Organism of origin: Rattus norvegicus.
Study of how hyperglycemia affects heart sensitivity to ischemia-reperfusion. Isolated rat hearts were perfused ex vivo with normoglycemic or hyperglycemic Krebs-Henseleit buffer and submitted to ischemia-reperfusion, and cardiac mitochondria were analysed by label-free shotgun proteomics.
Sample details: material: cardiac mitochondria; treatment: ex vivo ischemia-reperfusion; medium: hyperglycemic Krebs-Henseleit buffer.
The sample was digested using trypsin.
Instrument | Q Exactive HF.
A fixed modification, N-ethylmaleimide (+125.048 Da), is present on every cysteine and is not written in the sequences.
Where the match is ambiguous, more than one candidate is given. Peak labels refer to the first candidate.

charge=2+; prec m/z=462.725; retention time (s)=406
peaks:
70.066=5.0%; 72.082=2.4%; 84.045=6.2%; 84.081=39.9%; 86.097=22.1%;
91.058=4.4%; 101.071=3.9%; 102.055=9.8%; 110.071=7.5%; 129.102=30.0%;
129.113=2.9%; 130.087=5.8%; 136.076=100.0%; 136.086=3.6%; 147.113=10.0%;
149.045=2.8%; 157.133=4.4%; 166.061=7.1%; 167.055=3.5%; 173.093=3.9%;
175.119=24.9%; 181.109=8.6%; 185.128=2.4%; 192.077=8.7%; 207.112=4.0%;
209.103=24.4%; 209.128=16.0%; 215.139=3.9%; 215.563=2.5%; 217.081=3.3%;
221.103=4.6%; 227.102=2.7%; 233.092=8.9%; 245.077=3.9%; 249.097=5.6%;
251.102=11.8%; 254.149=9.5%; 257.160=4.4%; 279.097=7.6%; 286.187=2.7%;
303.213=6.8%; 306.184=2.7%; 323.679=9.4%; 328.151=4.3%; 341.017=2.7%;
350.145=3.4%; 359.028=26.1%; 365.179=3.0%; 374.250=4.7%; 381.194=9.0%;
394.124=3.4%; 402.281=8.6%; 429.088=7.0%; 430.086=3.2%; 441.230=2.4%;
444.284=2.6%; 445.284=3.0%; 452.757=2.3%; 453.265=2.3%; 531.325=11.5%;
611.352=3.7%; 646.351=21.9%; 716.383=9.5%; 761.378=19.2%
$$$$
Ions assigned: 175.12 y1+ | 303.21 y2+ | 402.28 y3+ | 531.33 y4+ | 646.35 y5+ | 323.68 y5++ | 761.38 y6+ | 381.19 y6++ | 279.10 b2+ | 394.12 b3+ | 286.19 y2-NH3+ | 257.16 y4-H2O++ | 251.10 a2+ | 217.08 int. DE-CO | 245.08 int. DE | 72.08 immonium V | 84.05 immonium E-H2O | 84.08 immonium K-NH3 | 102.06 immonium E | 129.11 immonium R | 136.08 immonium Y
Peptide call: YDDEVKR
Match confidence: secure, 99%
Mods: none | Elemental formula: C39H61N11O15 | Explained intensity: 51% | Protein: NADH dehydrogenase [ubiquinone] iron-sulfur protein 3, mitochondrial (Ndufs3, D3ZG43) | Position in protein: 293-299 | Species: Rattus norvegicus | Order not shown by the fragments: none